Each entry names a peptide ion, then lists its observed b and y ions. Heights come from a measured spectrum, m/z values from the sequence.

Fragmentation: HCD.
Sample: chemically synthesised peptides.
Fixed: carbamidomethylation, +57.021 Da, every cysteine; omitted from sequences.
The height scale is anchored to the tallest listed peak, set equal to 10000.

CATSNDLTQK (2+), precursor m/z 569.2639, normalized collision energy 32
<peaks>
[147.113,1399] = y1
[232.075,5039] = b2
[275.171,1466] = y2
[333.123,2507] = b3
[376.219,3096] = y3
[453.730,136] = y8^2+
[489.303,1514] = y4
[604.330,1006] = y5
[649.225,386] = b6
[718.373,2018] = y6
[805.405,4688] = y7
[906.453,10000] = y8
[977.490,1605] = y9
</peaks>

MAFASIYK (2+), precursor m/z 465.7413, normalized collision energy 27
<peaks>
[147.113,2744] = y1
[203.085,3618] = b2
[310.176,1700] = y2
[350.153,761] = b3
[364.703,476] = y6^2+
[400.221,242] = y7^2+
[510.292,1542] = y4
[581.329,2651] = y5
[728.398,10000] = y6
[799.435,6440] = y7
</peaks>

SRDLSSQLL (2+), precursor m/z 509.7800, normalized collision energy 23
<peaks>
[132.102,1644] = y1
[244.140,72] = b2
[245.186,2708] = y2
[280.145,76] = b5^2+
[323.661,116] = b6^2+
[359.167,45] = b3
[373.245,131] = y3
[387.691,2239] = b7^2+
[444.233,2834] = b8^2+
[460.277,103] = y4
[472.251,478] = b4
[547.309,53] = y5
[559.283,874] = b5
[646.315,656] = b6
[774.374,10000] = b7
[887.458,2878] = b8
</peaks>

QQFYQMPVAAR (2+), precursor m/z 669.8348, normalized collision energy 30
<peaks>
[175.119,930] = y1
[246.156,709] = y2
[257.124,2286] = b2
[257.161,246] = y5^2+
[317.193,1170] = y3
[386.710,87] = y7^2+
[404.193,1034] = b3
[416.262,305] = y4
[468.242,202] = y8^2+
[513.314,10000] = y5
[567.256,642] = b4
[605.805,61] = y10^2+
[644.355,6821] = y6
[695.315,80] = b5
[772.413,6680] = y7
[935.477,5479] = y8
[1082.545,7334] = y9
[1210.604,263] = y10
</peaks>

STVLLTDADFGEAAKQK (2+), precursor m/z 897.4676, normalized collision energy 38
<peaks>
[147.113,2114] = y1
[189.087,5732] = b2
[275.171,2399] = y2
[288.155,10000] = b3
[401.239,4456] = b4
[403.266,4995] = y3
[474.303,3608] = y4
[545.341,4304] = y5
[731.405,2988] = y7
[878.473,5015] = y8
[993.500,1171] = y9
[1064.537,2430] = y10
[1179.564,2115] = y11
[1280.612,3091] = y12
</peaks>

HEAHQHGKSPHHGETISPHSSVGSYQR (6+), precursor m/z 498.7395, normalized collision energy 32
<peaks>
[159.073,898] = b4^3+
[175.119,2423] = y1
[233.624,1438] = y3^2+
[267.109,1292] = b2
[302.135,550] = b5^2+
[303.178,10000] = y2
[338.146,838] = b3
[399.176,489] = b7^2+
[416.199,651] = b11^3+
[461.885,2103] = b12^3+
[463.223,765] = b8^2+
[466.241,7207] = y3
[475.205,996] = b4
[523.907,1864] = b14^3+
[553.273,2725] = y4
[557.589,2299] = b15^3+
[559.273,1268] = y10^2+
[595.284,2206] = b16^3+
[603.263,1454] = b5
[610.294,3674] = y5
[623.795,2325] = b11^2+
[624.295,3982] = b17^3+
[656.646,1105] = b18^3+
[692.324,1031] = b12^2+
[702.332,895] = b19^3+
</peaks>

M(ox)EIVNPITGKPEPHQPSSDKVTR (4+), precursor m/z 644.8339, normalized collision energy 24
<peaks>
[277.085,3857] = b2
[390.169,3616] = b3
[445.241,2124] = y8^2+
[509.270,1638] = y9^2+
[563.287,3933] = b15^3+
[603.281,3474] = b5
[626.326,6470] = y11^2+
[658.685,7354] = y18^3+
[663.342,1770] = b12^2+
[696.699,4434] = y19^3+
[729.722,10000] = y20^3+
[739.373,4885] = y13^2+
[767.417,7080] = y21^3+
[780.398,1738] = b14^2+
[810.431,2969] = y22^3+
[831.932,1777] = y15^2+
[882.455,6836] = y16^2+
[889.474,6260] = y8
[987.524,2566] = y18^2+
</peaks>

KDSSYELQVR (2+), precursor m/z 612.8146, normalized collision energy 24
<peaks>
[175.119,1455] = y1
[244.129,2646] = b2
[274.187,767] = y2
[331.161,945] = b3
[402.246,1030] = y3
[418.193,423] = b4
[491.254,97] = y8^2+
[515.330,2115] = y4
[581.257,677] = b5
[644.373,2693] = y5
[710.299,944] = b6
[807.436,2188] = y6
[823.383,399] = b7
[894.468,2018] = y7
[951.442,517] = b8
[981.500,6680] = y8
[1050.510,658] = b9
[1096.527,10000] = y9
</peaks>

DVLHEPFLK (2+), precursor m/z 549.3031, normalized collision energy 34
<peaks>
[147.113,5142] = y1
[215.103,5195] = b2
[260.197,2812] = y2
[328.187,299] = b3
[385.713,7441] = y6^2+
[407.265,737] = y3
[442.255,4783] = y7^2+
[465.246,3108] = b4
[491.790,660] = y8^2+
[504.318,10000] = y4
[594.288,6792] = b5
[633.361,3586] = y5
[691.341,1396] = b6
[770.420,5874] = y6
[838.409,3635] = b7
[883.504,3130] = y7
[951.493,842] = b8
</peaks>

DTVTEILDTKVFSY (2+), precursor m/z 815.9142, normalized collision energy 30
<peaks>
[182.081,5728] = y1
[217.082,5771] = b2
[269.113,10000] = y2
[316.150,3477] = b3
[417.198,4263] = b4
[546.241,3513] = b5
[643.345,1564] = y5
[659.325,2930] = b6
[744.393,3079] = y6
[772.409,2688] = b7
[859.420,4517] = y7
[972.504,4934] = y8
[988.483,1401] = b9
[1085.588,2349] = y9
[1214.630,1523] = y10
[1215.647,3188] = b11
[1315.678,1730] = y11
</peaks>